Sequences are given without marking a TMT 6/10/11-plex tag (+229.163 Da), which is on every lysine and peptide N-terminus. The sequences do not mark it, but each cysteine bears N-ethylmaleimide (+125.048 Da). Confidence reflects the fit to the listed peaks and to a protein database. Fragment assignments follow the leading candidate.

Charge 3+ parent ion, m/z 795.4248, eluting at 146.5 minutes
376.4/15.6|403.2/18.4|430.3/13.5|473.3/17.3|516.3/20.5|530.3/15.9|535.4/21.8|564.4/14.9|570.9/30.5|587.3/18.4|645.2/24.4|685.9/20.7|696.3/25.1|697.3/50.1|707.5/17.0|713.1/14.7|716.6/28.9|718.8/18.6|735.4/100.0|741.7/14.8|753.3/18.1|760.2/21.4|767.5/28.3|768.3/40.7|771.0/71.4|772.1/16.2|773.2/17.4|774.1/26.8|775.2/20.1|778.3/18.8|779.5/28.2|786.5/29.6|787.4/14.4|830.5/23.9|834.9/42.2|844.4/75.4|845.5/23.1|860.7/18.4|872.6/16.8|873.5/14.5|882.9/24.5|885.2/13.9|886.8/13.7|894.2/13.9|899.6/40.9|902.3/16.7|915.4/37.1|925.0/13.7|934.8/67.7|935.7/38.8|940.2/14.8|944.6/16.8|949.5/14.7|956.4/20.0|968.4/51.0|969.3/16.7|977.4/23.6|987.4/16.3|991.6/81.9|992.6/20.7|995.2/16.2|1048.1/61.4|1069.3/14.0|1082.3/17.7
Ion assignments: y3 (403.2) | y4 (516.3) | y5 (587.3) | b11++ (685.9) | b12++ (735.4) | b13++ (771.0) | y15++ (779.5) | b15++ (834.9) | y8 (844.4) | y8 M+1 (845.5) | y17++ (872.6) | b16++ (899.6) | y9 (915.4) | b17++ (934.8) | b7 (956.4) | b18++ (991.6) | b19++ (1048.1)
Interpretation: ALINADELAN(deam)DVAGAEALLDR - 95%
Mods: deamidation on N10; Formula: C99[13C]4H171N26[15N]O37; Precursor mass error: +3.9 ppm; Backbone bonds with an ion: 11 of 20; Protein's organism: Mus musculus; Precursor neutral mass: 2383.253 Da; Residues whose order the peaks leave open: A1-N4, A5-D6, L8-D11, G14-A15, D20-R21

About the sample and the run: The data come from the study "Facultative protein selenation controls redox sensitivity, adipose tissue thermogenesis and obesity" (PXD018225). The material is from Mus musculus. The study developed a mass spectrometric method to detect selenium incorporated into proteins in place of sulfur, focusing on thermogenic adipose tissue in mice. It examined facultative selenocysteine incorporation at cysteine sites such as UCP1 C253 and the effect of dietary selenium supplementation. The digesting enzyme was trypsin. MS instrument: LTQ Orbitrap Velos | fragmentation: CID. The fragment scans are low resolution (about ±0.5 m/z).